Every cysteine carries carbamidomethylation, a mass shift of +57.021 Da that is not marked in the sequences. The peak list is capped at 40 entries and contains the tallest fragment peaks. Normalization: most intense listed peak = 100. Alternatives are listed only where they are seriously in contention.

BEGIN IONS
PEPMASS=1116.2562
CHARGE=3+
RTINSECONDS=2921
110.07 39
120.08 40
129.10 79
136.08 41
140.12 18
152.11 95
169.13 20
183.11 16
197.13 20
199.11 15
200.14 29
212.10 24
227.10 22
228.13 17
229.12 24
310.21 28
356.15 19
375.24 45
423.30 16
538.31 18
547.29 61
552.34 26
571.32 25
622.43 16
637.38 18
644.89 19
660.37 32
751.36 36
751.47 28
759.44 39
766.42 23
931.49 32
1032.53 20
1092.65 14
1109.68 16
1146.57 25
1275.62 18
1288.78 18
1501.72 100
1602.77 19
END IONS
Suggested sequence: AKPVLLEPIMK[+68.0262]VEVETPEENTGDVIGDLSR [very strong]
Modifications: crotonylation on K11; Chemical formula: C147H244N36O50S; Theoretical neutral mass: 3345.7378 Da; Error: +2.7 ppm; Intensity explained: 67%; Bond coverage: 15 of 29; Source protein: Elongation factor G (fusA, P0A6N0); Residues: 608-637; Species: Escherichia coli
Assigned peaks:
- y3, 375.24
- y5, 547.29
- y6, 660.37
- y7, 759.44
- y9, 931.49
- y10, 1032.53
- y11, 1146.57
- y12, 1275.62
- y14, 1501.72
- y14^2+, 751.36
- y15, 1602.77
- b2, 200.14
- b6, 622.43
- b7, 751.47
- b10, 1092.65
- b11, 1288.78
- b11^2+, 644.89
- b2-NH3, 183.11
- internal PV-CO, 169.13
- internal PV, 197.13
- internal TP, 199.11
- internal EP, 227.10
- internal VE, 229.12
- internal PVL, 310.21
- internal PEE, 356.15
- internal PVLL, 423.30
- internal PIMK[+68.0262], 538.31
- internal PVLLE, 552.34
- internal PIMK[+68.0262]V, 637.38
- internal PIMK[+68.0262]VE, 766.42

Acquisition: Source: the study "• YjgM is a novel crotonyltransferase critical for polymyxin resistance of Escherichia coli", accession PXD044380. Sample species: Escherichia coli. Protease: trypsin. The measurements used Q Exactive as the mass spectrometer and HCD for fragmentation.